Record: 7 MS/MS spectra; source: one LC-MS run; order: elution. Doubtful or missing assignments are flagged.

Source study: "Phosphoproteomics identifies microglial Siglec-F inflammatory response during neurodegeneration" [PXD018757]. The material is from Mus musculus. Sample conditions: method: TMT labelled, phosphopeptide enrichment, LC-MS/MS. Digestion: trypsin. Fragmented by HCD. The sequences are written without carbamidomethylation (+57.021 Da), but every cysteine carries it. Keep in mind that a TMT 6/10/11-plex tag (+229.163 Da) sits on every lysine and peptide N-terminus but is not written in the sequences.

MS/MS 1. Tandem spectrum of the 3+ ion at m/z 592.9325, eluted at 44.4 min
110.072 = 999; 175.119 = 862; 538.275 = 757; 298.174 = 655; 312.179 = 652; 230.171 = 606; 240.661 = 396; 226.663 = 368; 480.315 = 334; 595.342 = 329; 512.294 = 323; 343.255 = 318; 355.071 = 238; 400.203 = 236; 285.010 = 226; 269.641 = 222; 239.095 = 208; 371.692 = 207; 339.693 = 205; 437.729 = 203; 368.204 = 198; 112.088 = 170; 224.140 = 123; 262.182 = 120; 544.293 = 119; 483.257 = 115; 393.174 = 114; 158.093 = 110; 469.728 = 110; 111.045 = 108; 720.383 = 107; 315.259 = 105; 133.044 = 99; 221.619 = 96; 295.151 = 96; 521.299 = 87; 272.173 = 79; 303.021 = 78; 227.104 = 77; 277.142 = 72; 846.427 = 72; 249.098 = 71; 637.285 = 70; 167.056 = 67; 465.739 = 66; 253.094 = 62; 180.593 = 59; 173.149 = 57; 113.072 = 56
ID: LHDM(ox)GCS(ph)LPEHR
Chance of being right: 0.99
Molecular formula: C67[13C]4H115N21[15N]O25PS2
Measured neutral mass: 1775.776 Da
Marked peaks:
110.072 = 999 [immonium H]; 175.119 = 862 [y1+]; 538.275 = 757 [y4+]; 298.174 = 655 [b3++]; 312.179 = 652 [y2+]; 230.171 = 606 [intact tag]; 240.661 = 396 [b2++]; 226.663 = 368 [?]; 480.315 = 334 [b2+]; 595.342 = 329 [b3+]; 512.294 = 323 [?]; 343.255 = 318 [b1+]; 355.071 = 238 [?]; 400.203 = 236 [b5++]; 285.010 = 226 [?]; 269.641 = 222 [y4++]; 239.095 = 208 [?]; 371.692 = 207 [b4++]; 339.693 = 205 [?]; 437.729 = 203 [?]; 368.204 = 198 [?]; 112.088 = 170 [immonium R-NH3]; 224.140 = 123 [?]; 262.182 = 120 [?]; 544.293 = 119 [?]; 483.257 = 115 [?]; 393.174 = 114 [?]; 158.093 = 110 [y1-NH3+]; 469.728 = 110 [?]; 111.045 = 108 [?]; 720.383 = 107 [y6-H3PO4+]; 315.259 = 105 [a1+]; 133.044 = 99 [immonium C(cam)]; 221.619 = 96 [?]; 295.151 = 96 [y2-NH3+]; 521.299 = 87 [?]; 272.173 = 79 [?]; 303.021 = 78 [?]; 227.104 = 77 [internal PE]; 277.142 = 72 [?]; 846.427 = 72 [?]; 249.098 = 71 [?]; 637.285 = 70 [?]; 167.056 = 67 [?]; 465.739 = 66 [?]; 253.094 = 62 [internal HD]; 180.593 = 59 [?]; 173.149 = 57 [?]; 113.072 = 56 [?]

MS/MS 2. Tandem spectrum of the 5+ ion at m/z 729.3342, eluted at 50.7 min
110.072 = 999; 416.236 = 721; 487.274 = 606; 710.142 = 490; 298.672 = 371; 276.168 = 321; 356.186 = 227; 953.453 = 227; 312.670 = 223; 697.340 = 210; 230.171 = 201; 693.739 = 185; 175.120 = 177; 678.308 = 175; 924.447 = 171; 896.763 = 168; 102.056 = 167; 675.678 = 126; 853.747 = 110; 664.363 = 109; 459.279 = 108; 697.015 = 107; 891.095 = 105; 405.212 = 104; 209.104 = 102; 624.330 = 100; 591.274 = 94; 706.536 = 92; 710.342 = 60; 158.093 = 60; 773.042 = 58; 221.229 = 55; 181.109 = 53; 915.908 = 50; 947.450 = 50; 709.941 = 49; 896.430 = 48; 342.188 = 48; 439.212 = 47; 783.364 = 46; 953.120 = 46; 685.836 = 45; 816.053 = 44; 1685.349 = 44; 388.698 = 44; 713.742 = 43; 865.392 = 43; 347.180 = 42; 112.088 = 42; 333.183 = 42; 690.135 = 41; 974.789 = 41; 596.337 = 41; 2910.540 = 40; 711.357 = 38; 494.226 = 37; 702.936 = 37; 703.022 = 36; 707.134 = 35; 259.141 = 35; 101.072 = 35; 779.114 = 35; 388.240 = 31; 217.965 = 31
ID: ADAHSM(ox)ELEEKTHSREQSS(ph)QESGEETR
Chance of being right: 0.30
Next best: ADAHSM(ox)ELEEKTHSREQS(ph)SQESGEETR (0.30); ADAHSM(ox)ELEEKTHS(ph)REQSSQESGEETR (0.15); ADAHSM(ox)ELEEKT(ph)HSREQSSQESGEETR (0.10)
Measured neutral mass: 3641.635 Da
Marked peaks for the leading candidate:
110.072 = 999 [immonium H]; 416.236 = 721 [b2+]; 487.274 = 606 [b3+]; 710.142 = 490 [?]; 298.672 = 371 [?]; 276.168 = 321 [y2+]; 356.186 = 227 [b5++]; 953.453 = 227 [?]; 312.670 = 223 [b4++]; 697.340 = 210 [?]; 230.171 = 201 [intact tag]; 693.739 = 185 [?]; 175.120 = 177 [y1+]; 678.308 = 175 [y6+]; 924.447 = 171 [?]; 896.763 = 168 [?]; 102.056 = 167 [immonium E]; 675.678 = 126 [?]; 853.747 = 110 [?]; 664.363 = 109 [?]; 459.279 = 108 [a3+]; 697.015 = 107 [?]; 891.095 = 105 [?]; 405.212 = 104 [y3+]; 209.104 = 102 [internal AH]; 624.330 = 100 [b4+]; 591.274 = 94 [y5+]; 706.536 = 92 [?]; 710.342 = 60 [?]; 158.093 = 60 [y1-NH3+]; 773.042 = 58 [?]; 221.229 = 55 [?]; 181.109 = 53 [internal AH-CO]; 915.908 = 50 [?]; 947.450 = 50 [?]; 709.941 = 49 [?]; 896.430 = 48 [?]; 342.188 = 48 [?]; 439.212 = 47 [?]; 783.364 = 46 [?]; 953.120 = 46 [?]; 685.836 = 45 [?]; 816.053 = 44 [?]; 1685.349 = 44 [?]; 388.698 = 44 [?]; 713.742 = 43 [?]; 865.392 = 43 [?]; 347.180 = 42 [b5-H2O++]; 112.088 = 42 [immonium R-NH3]; 333.183 = 42 [?]; 690.135 = 41 [?]; 974.789 = 41 [?]; 596.337 = 41 [a4+]; 2910.540 = 40 [?]; 711.357 = 38 [?]; 494.226 = 37 [b7++]; 702.936 = 37 [?]; 703.022 = 36 [?]; 707.134 = 35 [?]; 259.141 = 35 [y2-NH3+]; 101.072 = 35 [immonium Q]; 779.114 = 35 [?]; 388.240 = 31 [a2+]; 217.965 = 31 [?]

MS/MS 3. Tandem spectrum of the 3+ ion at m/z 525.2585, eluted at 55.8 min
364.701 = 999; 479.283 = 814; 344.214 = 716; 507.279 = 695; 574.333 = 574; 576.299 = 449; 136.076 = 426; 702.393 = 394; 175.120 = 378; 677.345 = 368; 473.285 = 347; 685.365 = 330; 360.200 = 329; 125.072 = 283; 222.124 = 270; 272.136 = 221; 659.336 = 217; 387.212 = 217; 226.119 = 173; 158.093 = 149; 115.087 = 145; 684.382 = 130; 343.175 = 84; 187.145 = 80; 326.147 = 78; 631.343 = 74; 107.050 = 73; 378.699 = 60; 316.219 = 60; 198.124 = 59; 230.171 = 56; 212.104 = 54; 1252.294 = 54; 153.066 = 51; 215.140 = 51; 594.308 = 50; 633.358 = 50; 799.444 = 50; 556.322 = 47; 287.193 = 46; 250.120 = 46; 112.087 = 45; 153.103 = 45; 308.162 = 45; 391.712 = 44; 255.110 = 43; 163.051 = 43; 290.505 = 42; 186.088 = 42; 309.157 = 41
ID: GGYST(ph)PQTLANR
Chance of being right: 0.85
Next best: GGYS(ph)TPQTLANR (0.10)
Molecular formula: C61[13C]4H106N18[15N]O24P
Measured neutral mass: 1572.754 Da
Marked peaks for the leading candidate:
364.701 = 999 [?]; 479.283 = 814 [a3+]; 344.214 = 716 [b2+]; 507.279 = 695 [b3+]; 574.333 = 574 [y5+]; 576.299 = 449 [b4-H2O+]; 136.076 = 426 [immonium Y]; 702.393 = 394 [y6+]; 175.120 = 378 [y1+]; 677.345 = 368 [b5-H3PO4+]; 473.285 = 347 [y4+]; 685.365 = 330 [y6-NH3+]; 360.200 = 329 [y3+]; 125.072 = 283 [?]; 222.124 = 270 [?]; 272.136 = 221 [y2-NH3+]; 659.336 = 217 [?]; 387.212 = 217 [?]; 226.119 = 173 [internal PQ]; 158.093 = 149 [y1-NH3+]; 115.087 = 145 [?]; 684.382 = 130 [y6-H2O+]; 343.175 = 84 [y3-NH3+]; 187.145 = 80 [internal TL-CO]; 326.147 = 78 [?]; 631.343 = 74 [?]; 107.050 = 73 [?]; 378.699 = 60 [?]; 316.219 = 60 [a2+]; 198.124 = 59 [internal PQ-CO]; 230.171 = 56 [intact tag]; 212.104 = 54 [?]; 1252.294 = 54 [?]; 153.066 = 51 [?]; 215.140 = 51 [internal TL]; 594.308 = 50 [b4+]; 633.358 = 50 [?]; 799.444 = 50 [y7+]; 556.322 = 47 [y5-H2O+]; 287.193 = 46 [b1+]; 250.120 = 46 [?]; 112.087 = 45 [immonium R-NH3]; 153.103 = 45 [?]; 308.162 = 45 [?]; 391.712 = 44 [y7-NH3++]; 255.110 = 43 [?]; 163.051 = 43 [?]; 290.505 = 42 [?]; 186.088 = 42 [internal AN]; 309.157 = 41 [?]

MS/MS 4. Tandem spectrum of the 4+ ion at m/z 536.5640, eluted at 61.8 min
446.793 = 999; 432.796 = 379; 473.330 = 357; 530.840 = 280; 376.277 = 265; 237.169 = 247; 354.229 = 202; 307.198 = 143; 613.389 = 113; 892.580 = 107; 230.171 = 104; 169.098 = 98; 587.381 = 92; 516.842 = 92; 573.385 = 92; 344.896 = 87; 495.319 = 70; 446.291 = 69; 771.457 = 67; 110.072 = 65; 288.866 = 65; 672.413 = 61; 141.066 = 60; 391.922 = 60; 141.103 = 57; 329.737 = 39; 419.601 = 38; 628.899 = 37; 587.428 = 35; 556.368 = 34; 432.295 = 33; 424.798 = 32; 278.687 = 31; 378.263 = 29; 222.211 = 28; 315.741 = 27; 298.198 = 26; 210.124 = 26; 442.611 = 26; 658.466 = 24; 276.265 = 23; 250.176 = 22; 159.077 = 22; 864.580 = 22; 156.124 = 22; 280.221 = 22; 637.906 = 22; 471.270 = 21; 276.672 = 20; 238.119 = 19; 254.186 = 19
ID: KAPHPAITSAGT(ph)PK
Chance of being right: 0.98
Molecular formula: C85[13C]12H163N21[15N]3O27P
Measured neutral mass: 2142.227 Da
Marked peaks:
446.793 = 999 [b4++]; 432.796 = 379 [?]; 473.330 = 357 [y2+]; 530.840 = 280 [b6++]; 376.277 = 265 [y1+]; 237.169 = 247 [y2++]; 354.229 = 202 [b6+++]; 307.198 = 143 [y4-H3PO4++]; 613.389 = 113 [y4-H3PO4+]; 892.580 = 107 [b4+]; 230.171 = 104 [intact tag]; 169.098 = 98 [internal AP]; 587.381 = 92 [b7++]; 516.842 = 92 [?]; 573.385 = 92 [?]; 344.896 = 87 [?]; 495.319 = 70 [b5++]; 446.291 = 69 [?]; 771.457 = 67 [y6-H3PO4+]; 110.072 = 65 [immonium H]; 288.866 = 65 [?]; 672.413 = 61 [b9-H2O++]; 141.066 = 60 [internal SA-H2O]; 391.922 = 60 [b7+++]; 141.103 = 57 [internal AP-CO]; 329.737 = 39 [b2++]; 419.601 = 38 [?]; 628.899 = 37 [b8-H2O++]; 587.428 = 35 [b1+]; 556.368 = 34 [y3-H3PO4+]; 432.295 = 33 [?]; 424.798 = 32 [?]; 278.687 = 31 [y3-H3PO4++]; 378.263 = 29 [b3++]; 222.211 = 28 [?]; 315.741 = 27 [?]; 298.198 = 26 [b4+++]; 210.124 = 26 [?]; 442.611 = 26 [?]; 658.466 = 24 [b2+]; 276.265 = 23 [?]; 250.176 = 22 [?]; 159.077 = 22 [internal SA]; 864.580 = 22 [a4+]; 156.124 = 22 [?]; 280.221 = 22 [?]; 637.906 = 22 [b8++]; 471.270 = 21 [?]; 276.672 = 20 [?]; 238.119 = 19 [?]; 254.186 = 19 [?]

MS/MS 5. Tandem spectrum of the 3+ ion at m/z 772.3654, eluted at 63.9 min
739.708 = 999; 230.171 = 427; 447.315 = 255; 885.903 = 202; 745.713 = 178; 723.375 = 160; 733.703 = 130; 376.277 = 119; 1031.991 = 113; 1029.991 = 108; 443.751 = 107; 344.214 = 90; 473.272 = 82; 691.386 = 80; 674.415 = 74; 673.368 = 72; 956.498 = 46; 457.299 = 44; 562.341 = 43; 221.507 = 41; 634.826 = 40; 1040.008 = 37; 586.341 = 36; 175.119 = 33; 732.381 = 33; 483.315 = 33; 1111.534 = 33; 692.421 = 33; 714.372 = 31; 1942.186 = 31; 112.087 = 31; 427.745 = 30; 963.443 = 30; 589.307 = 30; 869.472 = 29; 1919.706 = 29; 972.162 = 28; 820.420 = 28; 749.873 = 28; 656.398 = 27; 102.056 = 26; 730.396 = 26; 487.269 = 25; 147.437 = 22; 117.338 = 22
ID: NLESGRSPS(ph)EEEEDAK
Chance of being right: 0.95
Molecular formula: C86[13C]8H154N23[15N]2O40P
Measured neutral mass: 2314.074 Da
Marked peaks:
739.708 = 999 [precursor-H3PO4+++]; 230.171 = 427 [intact tag]; 447.315 = 255 [y2+]; 885.903 = 202 [b14-H3PO4++]; 745.713 = 178 [?]; 723.375 = 160 [?]; 733.703 = 130 [?]; 376.277 = 119 [y1+]; 1031.991 = 113 [?]; 1029.991 = 108 [?]; 443.751 = 107 [b6++]; 344.214 = 90 [b1+]; 473.272 = 82 [?]; 691.386 = 80 [y4+]; 674.415 = 74 [?]; 673.368 = 72 [b4+]; 956.498 = 46 [b7-NH3+]; 457.299 = 44 [b2+]; 562.341 = 43 [y3+]; 221.507 = 41 [?]; 634.826 = 40 [b10-H3PO4++]; 1040.008 = 37 [?]; 586.341 = 36 [b3+]; 175.119 = 33 [?]; 732.381 = 33 [?]; 483.315 = 33 [?]; 1111.534 = 33 [?]; 692.421 = 33 [?]; 714.372 = 31 [?]; 1942.186 = 31 [?]; 112.087 = 31 [immonium R-NH3]; 427.745 = 30 [?]; 963.443 = 30 [?]; 589.307 = 30 [?]; 869.472 = 29 [b6-NH3+]; 1919.706 = 29 [?]; 972.162 = 28 [?]; 820.420 = 28 [y5+]; 749.873 = 28 [?]; 656.398 = 27 [?]; 102.056 = 26 [immonium E]; 730.396 = 26 [b5+]; 487.269 = 25 [b7++]; 147.437 = 22 [?]; 117.338 = 22 [?]

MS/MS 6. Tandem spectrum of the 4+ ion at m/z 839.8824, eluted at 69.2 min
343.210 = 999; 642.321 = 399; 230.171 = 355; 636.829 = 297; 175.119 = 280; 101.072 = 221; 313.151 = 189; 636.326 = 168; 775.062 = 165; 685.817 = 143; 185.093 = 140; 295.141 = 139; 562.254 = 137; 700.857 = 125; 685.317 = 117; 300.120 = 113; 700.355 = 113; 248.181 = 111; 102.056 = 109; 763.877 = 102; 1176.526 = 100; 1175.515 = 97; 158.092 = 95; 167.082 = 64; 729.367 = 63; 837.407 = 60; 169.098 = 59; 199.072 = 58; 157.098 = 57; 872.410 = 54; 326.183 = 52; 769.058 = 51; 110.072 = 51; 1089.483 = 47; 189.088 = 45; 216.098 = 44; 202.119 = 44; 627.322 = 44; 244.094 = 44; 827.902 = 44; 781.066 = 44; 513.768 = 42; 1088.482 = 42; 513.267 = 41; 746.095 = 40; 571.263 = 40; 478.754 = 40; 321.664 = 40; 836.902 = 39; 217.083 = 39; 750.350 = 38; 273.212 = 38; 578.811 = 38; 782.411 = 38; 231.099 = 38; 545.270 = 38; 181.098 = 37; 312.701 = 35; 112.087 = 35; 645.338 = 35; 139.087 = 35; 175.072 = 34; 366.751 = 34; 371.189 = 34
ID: RAAS(ph)ETESLDQGSEPSQVSSETEPSDPAR
Chance of being right: 0.45
Next best: RAASET(ph)ESLDQGSEPSQVSSETEPSDPAR (0.40); something unlisted (0.15)
Measured neutral mass: 3355.500 Da
Marked peaks for the leading candidate:
343.210 = 999 [y3+]; 642.321 = 399 [y6+]; 230.171 = 355 [intact tag]; 636.829 = 297 [?]; 175.119 = 280 [y1+]; 101.072 = 221 [immonium Q]; 313.151 = 189 [y6-NH3++]; 636.326 = 168 [b10-H3PO4++]; 775.062 = 165 [?]; 685.817 = 143 [b10++ M+1]; 185.093 = 140 [internal PS]; 295.141 = 139 [?]; 562.254 = 137 [b8-H2O++]; 700.857 = 125 [b11-H3PO4++ M+1]; 685.317 = 117 [b10++]; 300.120 = 113 [internal PSD]; 700.355 = 113 [b11-H3PO4++]; 248.181 = 111 [?]; 102.056 = 109 [immonium E]; 763.877 = 102 [?]; 1176.526 = 100 [y11+ M+1]; 1175.515 = 97 [y11+]; 158.092 = 95 [y1-NH3+]; 167.082 = 64 [internal PS-H2O]; 729.367 = 63 [?]; 837.407 = 60 [b14-H3PO4++ M+1]; 169.098 = 59 [internal PA]; 199.072 = 58 [internal ES-H2O]; 157.098 = 57 [internal PS-CO]; 872.410 = 54 [y8+]; 326.183 = 52 [y3-NH3+]; 769.058 = 51 [?]; 110.072 = 51 [?]; 1089.483 = 47 [y10+ M+1]; 189.088 = 45 [internal ES-CO]; 216.098 = 44 [internal SQ]; 202.119 = 44 [?]; 627.322 = 44 [?]; 244.094 = 44 [internal DQ]; 827.902 = 44 [?]; 781.066 = 44 [?]; 513.768 = 42 [?]; 1088.482 = 42 [y10+]; 513.267 = 41 [?]; 746.095 = 40 [?]; 571.263 = 40 [b8++]; 478.754 = 40 [b7-H3PO4++]; 321.664 = 40 [y6++]; 836.902 = 39 [b14-H3PO4++]; 217.083 = 39 [internal ES]; 750.350 = 38 [?]; 273.212 = 38 [?]; 578.811 = 38 [b9-H3PO4++]; 782.411 = 38 [?]; 231.099 = 38 [internal ET]; 545.270 = 38 [y5+]; 181.098 = 37 [?]; 312.701 = 35 [?]; 112.087 = 35 [immonium R-NH3]; 645.338 = 35 [?]; 139.087 = 35 [?]; 175.072 = 34 [internal SS]; 366.751 = 34 [?]; 371.189 = 34 [?]

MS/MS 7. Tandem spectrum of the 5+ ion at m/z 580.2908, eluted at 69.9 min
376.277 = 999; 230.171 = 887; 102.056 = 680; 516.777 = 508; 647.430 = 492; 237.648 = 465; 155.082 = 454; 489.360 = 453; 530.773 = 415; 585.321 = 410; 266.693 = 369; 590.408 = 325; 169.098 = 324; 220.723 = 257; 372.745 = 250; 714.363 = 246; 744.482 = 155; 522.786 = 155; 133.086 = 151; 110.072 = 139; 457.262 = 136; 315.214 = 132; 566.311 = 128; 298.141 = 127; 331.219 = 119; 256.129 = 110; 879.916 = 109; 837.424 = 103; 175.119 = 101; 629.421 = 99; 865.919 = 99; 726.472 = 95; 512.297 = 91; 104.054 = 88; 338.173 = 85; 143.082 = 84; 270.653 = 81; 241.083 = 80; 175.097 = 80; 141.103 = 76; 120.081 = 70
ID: TGS(ph)QEGTSMEGSRPAAPAEPGTLK
Chance of being right: 0.85
Next best: something unlisted (0.15)
Molecular formula: C112[13C]8H200N31[15N]2O45PS
Measured neutral mass: 2896.418 Da
Marked peaks:
376.277 = 999 [y1+]; 230.171 = 887 [intact tag]; 102.056 = 680 [immonium E]; 516.777 = 508 [?]; 647.430 = 492 [y4+]; 237.648 = 465 [?]; 155.082 = 454 [internal PG]; 489.360 = 453 [y2+]; 530.773 = 415 [?]; 585.321 = 410 [b4-H3PO4+]; 266.693 = 369 [?]; 590.408 = 325 [y3+]; 169.098 = 324 [internal PA]; 220.723 = 257 [?]; 372.745 = 250 [y5++]; 714.363 = 246 [b5-H3PO4+]; 744.482 = 155 [y5+]; 522.786 = 155 [?]; 133.086 = 151 [?]; 110.072 = 139 [?]; 457.262 = 136 [b3-H3PO4+]; 315.214 = 132 [y4-H2O++]; 566.311 = 128 [?]; 298.141 = 127 [internal PAE]; 331.219 = 119 [b1+]; 256.129 = 110 [internal PGT]; 879.916 = 109 [b16-H3PO4++]; 837.424 = 103 [?]; 175.119 = 101 [?]; 629.421 = 99 [y4-H2O+]; 865.919 = 99 [?]; 726.472 = 95 [y5-H2O+]; 512.297 = 91 [?]; 104.054 = 88 [immonium M]; 338.173 = 85 [?]; 143.082 = 84 [internal AA]; 270.653 = 81 [?]; 241.083 = 80 [?]; 175.097 = 80 [?]; 141.103 = 76 [internal PA-CO]; 120.081 = 70 [?]